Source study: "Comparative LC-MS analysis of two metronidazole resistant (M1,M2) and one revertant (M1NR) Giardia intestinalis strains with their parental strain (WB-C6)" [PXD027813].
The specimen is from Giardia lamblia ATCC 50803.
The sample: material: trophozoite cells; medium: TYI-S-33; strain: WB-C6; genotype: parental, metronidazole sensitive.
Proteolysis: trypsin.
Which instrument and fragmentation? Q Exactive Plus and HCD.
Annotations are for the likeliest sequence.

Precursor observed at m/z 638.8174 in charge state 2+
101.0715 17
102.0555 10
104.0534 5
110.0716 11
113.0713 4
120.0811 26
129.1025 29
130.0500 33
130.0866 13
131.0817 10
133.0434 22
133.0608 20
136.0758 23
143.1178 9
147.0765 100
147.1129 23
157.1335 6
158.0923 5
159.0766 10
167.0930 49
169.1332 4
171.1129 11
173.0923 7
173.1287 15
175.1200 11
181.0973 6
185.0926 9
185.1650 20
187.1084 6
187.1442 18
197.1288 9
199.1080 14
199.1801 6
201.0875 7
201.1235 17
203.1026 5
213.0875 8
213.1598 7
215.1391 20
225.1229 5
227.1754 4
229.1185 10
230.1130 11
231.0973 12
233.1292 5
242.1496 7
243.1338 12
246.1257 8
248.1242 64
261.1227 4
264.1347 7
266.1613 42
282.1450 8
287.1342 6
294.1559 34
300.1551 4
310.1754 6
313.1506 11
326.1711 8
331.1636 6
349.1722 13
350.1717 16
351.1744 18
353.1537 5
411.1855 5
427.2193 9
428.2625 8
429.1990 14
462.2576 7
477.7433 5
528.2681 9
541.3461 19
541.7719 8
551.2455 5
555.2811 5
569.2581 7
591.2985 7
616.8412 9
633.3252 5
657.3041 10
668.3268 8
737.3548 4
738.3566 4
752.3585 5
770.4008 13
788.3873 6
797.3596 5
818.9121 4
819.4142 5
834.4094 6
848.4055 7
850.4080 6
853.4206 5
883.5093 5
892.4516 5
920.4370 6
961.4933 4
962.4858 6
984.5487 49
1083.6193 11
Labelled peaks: 101.0715 [imm(Q)] | 102.0555 [imm(E)] | 130.0500 [y1-NH3] | 131.0817 [a2] | 147.0765 [y1] | 159.0766 [b2] | 230.1130 [y2-H2O] | 231.0973 [y2-NH3] | 248.1242 [y2] | 282.1450 [int TPT-H2O] | 300.1551 [int TPT] | 331.1636 [y3-H2O] | 349.1722 [y3] | 429.1990 [int PTTE] | 462.2576 [y4] | 528.2681 [int PTTEV] | 569.2581 [b6-H2O] | 591.2985 [y5] | 668.3268 [b7-H2O] | 819.4142 [y7]
Candidate: GTPTTEVELTTQ
How sure: near certain, 99%
Chemical formula: C53H89N13O23
Mass error: +0.6 ppm
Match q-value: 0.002
Protein match: phosphopyruvate hydratase (GL50803_0011118, E2RTS6)
Protein positions: 20-31
Taxon: Giardia intestinalis
Neutral mass: 1275.620 Da
Specificity: one end was not made by the enzyme
Residues whose order the peaks leave open: G1-T2, P3-T5, E6-V7